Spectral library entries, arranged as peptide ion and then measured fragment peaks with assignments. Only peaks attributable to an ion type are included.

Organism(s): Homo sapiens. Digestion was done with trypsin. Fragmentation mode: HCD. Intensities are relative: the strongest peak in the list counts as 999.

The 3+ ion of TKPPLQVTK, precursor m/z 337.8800
- 782.479 (59) y7
- 685.425 (145) y6
- 588.372 (52) y5
- 520.313 (51) b5-NH3
- 475.287 (107) y4
- 458.261 (260) y4-NH3
- 457.277 (90) y4-H2O
- 436.256 (78) int. PPLQ
- 407.229 (251) b4-NH3
- 391.742 (139) y7++
- 347.229 (163) y3
- 327.203 (83) b3
- 310.176 (51) b3-NH3
- 308.197 (70) int. PPL
- 248.161 (270) y2
- 230.150 (222) b2
- 212.140 (125) b2-H2O
- 147.113 (405) y1
- 130.087 (266) y1-NH3
- 129.103 (999) y1-H2O
- 116.071 (56) y2-NH3++
- 101.072 (127) Imm-Q
Confidence in the match: 99%

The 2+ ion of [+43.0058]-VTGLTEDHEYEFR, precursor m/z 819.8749
- 1496.671 (165) y12
- 1395.622 (327) y11
- 1338.602 (175) y10
- 1225.513 (999) y9
- 1208.495 (116) y9-NH3
- 1207.507 (120) y9-H2O
- 1124.463 (500) y8
- 1106.461 (95) y8-H2O
- 995.421 (491) y7
- 880.397 (821) y6
- 748.836 (278) y12++
- 743.338 (342) y5
- 739.834 (171) y12-H2O++
- 689.313 (121) y11-H2O++
- 614.295 (293) y4
- 613.260 (382) y9++
- 562.736 (85) y8++
- 451.232 (94) y3
- 440.703 (116) y6++
- 382.138 (112) int. EDH
- 322.188 (497) y2
- 301.151 (313) b3
- 283.141 (653) b3-H2O
- 272.162 (152) int. TGL
- 267.110 (106) int. HE
- 231.098 (104) int. TE
- 226.120 (206) b2-H2O
- 215.140 (132) int. LT
- 175.119 (394) y1
- 159.077 (148) int. TG
- 158.093 (83) y1-NH3
- 143.082 (349) b1
- 136.076 (94) Imm-Y
- 120.081 (208) Imm-F
Confidence in the match: 99%

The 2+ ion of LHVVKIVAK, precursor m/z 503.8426
- 893.586 (28) y8
- 860.572 (76) b8
- 789.532 (92) b7
- 756.533 (897) y7
- 690.463 (71) b6
- 672.455 (43) b6-H2O
- 657.465 (398) y6
- 577.384 (40) b5
- 558.397 (85) y5
- 494.837 (54) prec-H2O++
- 449.286 (66) b4
- 447.300 (758) y8++
- 430.790 (16) b8++
- 430.302 (92) y4
- 350.218 (373) b3
- 341.252 (33) int. VKI
- 327.239 (33) int. VVK
- 317.218 (80) y3
- 251.150 (999) b2
- 237.134 (72) int. HV
- 223.155 (202) a2
- 218.150 (142) y2
- 209.139 (57) int. HV-CO
- 200.139 (36) y2-H2O
- 147.113 (116) y1
- 130.086 (58) y1-NH3
- 129.102 (156) y1-H2O
- 110.072 (119) Imm-H
Confidence in the match: 99%